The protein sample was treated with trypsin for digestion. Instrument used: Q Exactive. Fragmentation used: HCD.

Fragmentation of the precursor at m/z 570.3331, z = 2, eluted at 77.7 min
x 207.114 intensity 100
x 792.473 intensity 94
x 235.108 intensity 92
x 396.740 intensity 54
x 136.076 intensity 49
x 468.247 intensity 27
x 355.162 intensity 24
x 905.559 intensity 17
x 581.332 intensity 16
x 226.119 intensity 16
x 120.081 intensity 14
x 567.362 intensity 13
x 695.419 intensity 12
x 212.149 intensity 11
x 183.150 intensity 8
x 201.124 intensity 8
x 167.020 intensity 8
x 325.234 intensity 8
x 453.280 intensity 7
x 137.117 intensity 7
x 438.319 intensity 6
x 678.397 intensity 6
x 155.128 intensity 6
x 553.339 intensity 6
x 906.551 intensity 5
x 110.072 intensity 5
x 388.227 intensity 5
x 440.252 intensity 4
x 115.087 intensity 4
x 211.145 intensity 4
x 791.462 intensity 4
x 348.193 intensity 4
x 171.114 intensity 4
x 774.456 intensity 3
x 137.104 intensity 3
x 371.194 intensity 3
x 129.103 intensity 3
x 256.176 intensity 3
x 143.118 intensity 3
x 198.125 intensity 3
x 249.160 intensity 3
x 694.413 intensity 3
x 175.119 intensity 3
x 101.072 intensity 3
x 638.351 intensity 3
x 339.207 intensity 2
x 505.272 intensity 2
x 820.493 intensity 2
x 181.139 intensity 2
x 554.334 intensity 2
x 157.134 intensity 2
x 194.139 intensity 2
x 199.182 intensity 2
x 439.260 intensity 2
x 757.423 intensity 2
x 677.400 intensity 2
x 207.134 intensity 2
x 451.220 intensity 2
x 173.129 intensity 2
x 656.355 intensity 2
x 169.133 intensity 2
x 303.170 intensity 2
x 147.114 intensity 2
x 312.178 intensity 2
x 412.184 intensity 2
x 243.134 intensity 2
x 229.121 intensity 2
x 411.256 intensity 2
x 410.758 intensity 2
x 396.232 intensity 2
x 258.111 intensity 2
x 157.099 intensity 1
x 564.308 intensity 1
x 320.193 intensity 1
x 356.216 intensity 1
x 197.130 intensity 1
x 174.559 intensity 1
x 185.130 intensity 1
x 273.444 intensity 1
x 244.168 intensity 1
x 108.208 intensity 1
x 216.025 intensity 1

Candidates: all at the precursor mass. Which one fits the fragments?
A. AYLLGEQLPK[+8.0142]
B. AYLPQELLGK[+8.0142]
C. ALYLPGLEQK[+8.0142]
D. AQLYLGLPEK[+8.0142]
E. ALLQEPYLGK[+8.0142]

Option B. Per candidate, the matched b and y ions number 7 for A, 12 for B, 5 for C, 1 for D and 4 for E.

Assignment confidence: secure
Fragment matches:
- 207.114: a2
- 792.473: y7
- 235.108: b2
- 396.740: y7++
- 136.076: Imm-Y
- 468.247: int. LPQE
- 355.162: int. PQE
- 905.559: y8
- 581.332: int. PQELL
- 226.119: int. PQ
- 567.362: y5
- 695.419: y6
- 212.149: y2
- 183.150: int. LP-CO
- 325.234: y3
- 453.280: y8++
- 137.117: y1-H2O
- 438.319: y4
- 678.397: y6-NH3
- 155.128: y1
- 388.227: y7-NH3++
- 211.145: int. LP
- 348.193: b3
- 171.114: int. LG
- 774.456: y7-H2O
- 371.194: int. QEL
- 143.118: int. LG-CO
- 198.125: int. PQ-CO
- 101.072: Imm-Q
- 638.351: int. PQELLG
- 339.207: y6-H2O++
- 194.139: y2-H2O
- 243.134: int. EL
- 258.111: int. QE